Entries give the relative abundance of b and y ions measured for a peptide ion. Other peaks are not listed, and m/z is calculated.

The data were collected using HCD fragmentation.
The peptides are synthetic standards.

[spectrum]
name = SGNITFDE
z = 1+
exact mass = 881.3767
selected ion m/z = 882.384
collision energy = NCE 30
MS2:
• 145.061 0.08 (b2)
• 148.060 0.05 (y1)
• 259.104 1.00 (b3)
• 263.087 0.32 (y2)
• 372.188 0.23 (b4)
• 410.156 0.06 (y3)
• 473.235 0.31 (b5)
• 511.203 0.10 (y4)
• 620.304 0.09 (b6)
• 624.288 0.02 (y5)
• 735.331 0.02 (b7)

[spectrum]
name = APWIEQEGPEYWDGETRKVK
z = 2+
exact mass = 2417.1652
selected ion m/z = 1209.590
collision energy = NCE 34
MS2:
• 169.097 0.28 (b2)
• 355.176 0.84 (b3)
• 374.276 0.06 (y3)
• 468.261 0.27 (b4)
• 530.377 0.04 (y4)
• 597.303 0.24 (b5)
• 631.425 0.30 (y5)
• 725.362 0.11 (b6)
• 782.891 0.04 (y13++)
• 817.489 1.00 (y7)
• 854.404 0.15 (b7)
• 911.426 0.11 (b8)
• 932.516 0.15 (y8)
• 975.963 0.10 (y16++)
• 1032.505 0.10 (y17++)
• 1118.595 0.26 (y9)
• 1125.545 0.09 (y18++)
• 1136.537 0.06 (b19++)
• 1174.071 0.22 (y19++)
• 1281.659 0.17 (y10)
• 1507.754 0.27 (y12)
• 1564.775 0.52 (y13)
• 1693.818 0.18 (y14)
• 1821.877 0.08 (y15)
• 1950.919 0.08 (y16)

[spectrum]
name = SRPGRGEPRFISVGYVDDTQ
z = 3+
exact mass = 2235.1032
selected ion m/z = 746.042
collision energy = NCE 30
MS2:
• 147.076 0.95 (y1)
• 244.140 0.09 (b2)
• 248.124 0.33 (y2)
• 277.662 0.05 (b5++)
• 363.151 0.04 (y3)
• 370.694 0.60 (b7++)
• 478.178 0.02 (y4)
• 497.270 0.05 (b9++)
• 720.397 0.07 (b13++)
• 740.380 1.00 (b7)
• 748.908 0.09 (b14++)
• 830.439 0.15 (b15++)
• 879.974 0.13 (b16++)
• 937.487 0.20 (b17++)
• 995.000 0.16 (b18++)
• 996.992 0.15 (y18++)
• 1045.524 0.05 (b19++)
• 1496.738 0.07 (y13)

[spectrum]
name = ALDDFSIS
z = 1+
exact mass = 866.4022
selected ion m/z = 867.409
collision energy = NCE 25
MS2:
• 185.128 0.09 (b2)
• 219.134 0.05 (y2)
• 300.155 0.10 (b3)
• 306.166 0.03 (y3)
• 415.182 0.48 (b4)
• 453.234 0.12 (y4)
• 562.251 0.60 (b5)
• 568.261 0.02 (y5)
• 649.283 1.00 (b6)
• 683.288 0.04 (y6)
• 762.367 0.28 (b7)

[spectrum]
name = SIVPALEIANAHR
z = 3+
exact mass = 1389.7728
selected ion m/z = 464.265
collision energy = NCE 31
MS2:
• 175.119 0.17 (y1)
• 192.111 0.02 (y3++)
• 201.123 1.00 (b2)
• 284.651 0.03 (y5++)
• 300.192 0.08 (b3)
• 312.178 0.10 (y2)
• 341.193 0.04 (y6++)
• 383.215 0.14 (y3)
• 405.714 0.07 (y7++)
• 462.257 0.14 (y8++)
• 497.258 0.24 (y4)
• 497.775 0.12 (y9++)
• 546.301 0.57 (y10++)
• 568.295 0.56 (y5)
• 595.836 0.13 (y11++)
• 681.379 0.48 (y6)
• 810.422 0.55 (y7)
• 923.506 0.42 (y8)
• 994.543 0.35 (y9)

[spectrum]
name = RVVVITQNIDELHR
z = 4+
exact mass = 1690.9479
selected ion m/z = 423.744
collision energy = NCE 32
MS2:
• 175.119 0.23 (y1)
• 213.135 0.02 (y3++)
• 256.177 0.07 (b2)
• 277.656 0.02 (y4++)
• 312.178 0.20 (y2)
• 334.726 0.04 (b6++)
• 335.169 0.03 (y5++)
• 355.245 0.39 (b3)
• 391.711 0.05 (y6++)
• 425.262 0.16 (y3)
• 448.733 0.04 (y7++)
• 454.314 1.00 (b4)
• 554.305 0.21 (y4)
• 563.286 0.08 (y9++)
• 567.398 0.30 (b5)
• 668.445 0.03 (b6)
• 669.331 0.47 (y5)
• 782.416 0.13 (y6)
• 896.458 0.28 (y7)
• 1024.517 0.02 (y8)
• 1517.844 0.01 (b13)

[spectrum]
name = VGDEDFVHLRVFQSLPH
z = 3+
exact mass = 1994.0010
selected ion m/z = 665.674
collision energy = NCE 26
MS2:
• 156.077 0.46 (y1)
• 157.097 0.19 (b2)
• 253.130 1.00 (y2)
• 272.124 0.18 (b3)
• 366.214 0.04 (y3)
• 401.167 0.08 (b4)
• 453.246 0.04 (y4)
• 492.275 0.10 (y8++)
• 516.194 0.09 (b5)
• 548.817 0.14 (y9++)
• 581.304 0.03 (y5)
• 584.791 0.07 (b10++)
• 617.346 0.38 (y10++)
• 634.325 0.05 (b11++)
• 663.262 0.06 (b6)
• 666.880 0.25 (y11++)
• 707.859 0.03 (b12++)
• 728.373 0.04 (y6)
• 740.415 0.24 (y12++)
• 771.889 0.05 (b13++)
• 797.928 0.26 (y13++)
• 815.405 0.15 (b14++)
• 827.441 0.02 (y7)
• 862.449 0.23 (y14++)
• 871.947 0.14 (b15++)
• 899.389 0.05 (b8)
• 919.963 0.31 (y15++)
• 920.473 0.30 (b16++)
• 948.474 0.72 (y16++)
• 983.542 0.02 (y8)
• 1012.473 0.02 (b9)

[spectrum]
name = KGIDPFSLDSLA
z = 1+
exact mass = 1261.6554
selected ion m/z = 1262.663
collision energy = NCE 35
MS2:
• 186.124 0.03 (b2)
• 299.208 0.16 (b3)
• 405.198 0.01 (y4)
• 414.235 1.00 (b4)
• 511.287 0.04 (b5)
• 518.282 0.02 (y5)
• 605.314 0.03 (y6)
• 658.356 0.35 (b6)
• 745.388 0.26 (b7)
• 849.435 0.59 (y8)
• 858.472 0.30 (b8)
• 964.462 0.01 (y9)
• 973.499 0.36 (b9)
• 1060.531 0.14 (b10)
• 1173.615 0.20 (b11)

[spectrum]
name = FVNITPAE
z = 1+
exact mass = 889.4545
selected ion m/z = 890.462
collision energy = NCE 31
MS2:
• 148.060 0.01 (y1)
• 219.098 0.11 (y2)
• 247.144 0.26 (b2)
• 316.150 0.70 (y3)
• 361.187 1.00 (b3)
• 417.198 0.40 (y4)
• 474.271 0.17 (b4)
• 575.319 0.24 (b5)
• 672.372 0.01 (b6)